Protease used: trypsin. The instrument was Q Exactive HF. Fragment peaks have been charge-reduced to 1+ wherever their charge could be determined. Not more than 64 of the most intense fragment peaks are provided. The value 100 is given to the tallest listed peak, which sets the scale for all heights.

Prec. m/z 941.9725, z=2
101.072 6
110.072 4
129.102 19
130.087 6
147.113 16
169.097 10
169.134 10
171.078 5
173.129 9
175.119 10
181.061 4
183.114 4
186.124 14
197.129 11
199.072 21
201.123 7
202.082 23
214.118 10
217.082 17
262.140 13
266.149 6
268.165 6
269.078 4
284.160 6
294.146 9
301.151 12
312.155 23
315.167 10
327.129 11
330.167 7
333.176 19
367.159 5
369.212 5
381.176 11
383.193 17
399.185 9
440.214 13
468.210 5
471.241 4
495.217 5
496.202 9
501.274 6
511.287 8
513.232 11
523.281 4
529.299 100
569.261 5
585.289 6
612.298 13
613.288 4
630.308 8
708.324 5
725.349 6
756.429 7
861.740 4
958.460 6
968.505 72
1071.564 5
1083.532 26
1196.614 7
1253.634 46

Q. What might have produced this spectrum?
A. ESISNVGLDPDNLPVADK
Confidence: confident, 99%

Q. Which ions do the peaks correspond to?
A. 147.113 [y1], 262.140 [y2], 333.176 [y3], 529.299 [y5], 756.429 [y7], 968.505 [y9], 1083.532 [y10], 1196.614 [y11], 1253.634 [y12], 217.082 [b2], 330.167 [b3], 630.308 [b6], 129.102 [y1-H2O], 130.087 [y1-NH3], 315.167 [y3-H2O], 511.287 [y5-H2O], 199.072 [b2-H2O], 312.155 [b3-H2O], 399.185 [b4-H2O], 513.232 [b5-H2O], 612.298 [b6-H2O], 613.288 [b6-NH3], 169.134 [int(PV-CO)], 173.129 [int(SI-CO)], 183.114 [int(SI-H2O)], 186.124 [int(NV-CO)], 197.129 [int(PV)], 201.123 [int(SI)], 202.082 [int(SN)], 214.118 [int(NV)], 268.165 [int(PVA)], 301.151 [int(SNV)], 327.129 [int(PDN)], 383.193 [int(GLDP)], 440.214 [int(PDNL)]

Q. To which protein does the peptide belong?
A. Nitronate monooxygenase (nppD, Q0KEX7), residues 252 to 269.